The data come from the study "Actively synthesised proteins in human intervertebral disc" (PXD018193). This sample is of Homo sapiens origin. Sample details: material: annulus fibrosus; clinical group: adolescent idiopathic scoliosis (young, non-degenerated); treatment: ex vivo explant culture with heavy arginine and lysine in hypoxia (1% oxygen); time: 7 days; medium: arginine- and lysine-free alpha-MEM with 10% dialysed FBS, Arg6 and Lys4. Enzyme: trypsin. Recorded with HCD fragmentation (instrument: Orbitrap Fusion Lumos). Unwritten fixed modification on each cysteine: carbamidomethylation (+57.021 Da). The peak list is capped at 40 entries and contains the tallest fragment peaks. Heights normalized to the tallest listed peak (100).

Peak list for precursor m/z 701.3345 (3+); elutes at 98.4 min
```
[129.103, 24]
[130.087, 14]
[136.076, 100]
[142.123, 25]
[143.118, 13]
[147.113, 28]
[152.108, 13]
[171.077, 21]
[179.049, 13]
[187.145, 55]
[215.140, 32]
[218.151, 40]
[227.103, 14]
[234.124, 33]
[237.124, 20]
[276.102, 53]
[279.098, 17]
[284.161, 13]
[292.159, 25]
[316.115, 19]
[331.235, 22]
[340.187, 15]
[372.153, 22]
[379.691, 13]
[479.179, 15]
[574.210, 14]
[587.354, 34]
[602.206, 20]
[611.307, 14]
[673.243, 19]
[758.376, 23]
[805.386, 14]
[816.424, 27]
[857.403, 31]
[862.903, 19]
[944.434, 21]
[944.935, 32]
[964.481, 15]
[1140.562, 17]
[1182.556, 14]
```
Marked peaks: 147.113 (y1+ +K) | 218.151 (y2+ +A) | 331.235 (y3+ +I) | 587.354 (y6+ +GAQ) | 1182.556 (y11+) | 805.386 (y15++) | 862.903 (y16++ +D) | 944.434 (y17++ +Y) | 215.140 (b2+ +LT) | 129.103 (y1-H2O+) | 130.087 (y1-NH3+) | 187.145 (a2+) | 279.098 (internal YD) | 316.115 (internal DEA) | 479.179 (internal YDEA) | 136.076 (Imm-Y) | 944.935 (y17++ isotope)
Possible sequences:
1. LTYDEAVQACLNDGAQIAK with a sodium ion in place of a proton (+21.982 Da) (unlocalised): low
Observed mass: 2100.982 Da